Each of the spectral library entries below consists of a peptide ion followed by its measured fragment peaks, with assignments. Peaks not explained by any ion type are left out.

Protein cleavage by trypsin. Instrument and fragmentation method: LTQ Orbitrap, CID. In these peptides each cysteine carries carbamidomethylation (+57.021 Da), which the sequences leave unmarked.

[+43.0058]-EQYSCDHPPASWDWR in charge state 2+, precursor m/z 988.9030
343.187|0.012 (y(2)-18)
344.171|0.037 (y(2)-17)
361.198|1.000 (y(2))
464.177|0.032 (b(3))
476.224|0.020 (y(3))
526.159|0.017 (int YSCD)
534.182|0.020 (b(4)-17)
551.208|0.024 (b(4))
576.271|0.034 (y(9)^2)
654.286|0.043 (int PPASWD)
662.303|0.026 (y(4))
749.335|0.063 (y(5))
757.316|0.031 (y(12)^2)
820.371|0.033 (y(6))
838.846|0.020 (y(13)^2)
893.869|0.026 (y(14)-18^2)
894.363|0.064 (y(14)-17^2)
902.876|0.042 (y(14)^2)
917.423|0.100 (y(7))
935.328|0.091 (a(7))
946.296|0.178 (b(7)-17)
963.322|0.321 (b(7))
980.385|0.018 (parent-17^2)
996.466|0.030 (y(8)-18)
1014.475|0.910 (y(8))
1043.349|0.012 (b(8)-17)
1060.375|0.013 (b(8))
1151.533|0.180 (y(9))
1211.436|0.018 (b(10)-17)
1228.466|0.030 (b(10))
1266.560|0.018 (y(10))
1501.571|0.014 (b(12))
1502.577|0.020 (b(12) M+1)
1513.619|0.015 (y(12))
1598.589|0.028 (b(13)-18)
1599.573|0.411 (b(13)-17)
1616.599|0.540 (b(13))
1785.650|0.012 (b(14)-17)
1802.681|0.013 (b(14))
Confidence in the match: 85%